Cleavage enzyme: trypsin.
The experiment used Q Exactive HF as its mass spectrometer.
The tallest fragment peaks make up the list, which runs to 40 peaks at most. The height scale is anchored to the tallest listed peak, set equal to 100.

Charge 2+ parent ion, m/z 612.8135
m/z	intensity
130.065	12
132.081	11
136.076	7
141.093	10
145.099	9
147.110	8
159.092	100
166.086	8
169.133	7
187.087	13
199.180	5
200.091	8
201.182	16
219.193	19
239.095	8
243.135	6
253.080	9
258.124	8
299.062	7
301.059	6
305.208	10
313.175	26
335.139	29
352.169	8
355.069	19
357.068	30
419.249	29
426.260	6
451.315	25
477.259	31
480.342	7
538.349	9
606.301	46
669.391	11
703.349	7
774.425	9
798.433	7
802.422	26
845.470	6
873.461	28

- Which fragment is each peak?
  m/z 166.086: y(1)
m/z 352.169: y(2)
m/z 477.259: b(2)
m/z 606.301: b(3)
m/z 703.349: b(4)
m/z 802.422: b(5)
m/z 873.461: b(6)
m/z 774.425: a(5)
m/z 845.470: a(6)
m/z 159.092: imm W

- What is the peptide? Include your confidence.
  (itraq8)-GDEPVAWF
Certainty: 0.99

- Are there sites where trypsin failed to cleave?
  Missed sites: 0.

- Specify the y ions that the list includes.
  y1 and y2.

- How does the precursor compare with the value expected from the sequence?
  With a calculated m/z of 612.8137, the error comes to -0.4 ppm.

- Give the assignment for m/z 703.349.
  The ion b(4) accounts for m/z 703.349: the first 4 residues (GDEP), charge 1+.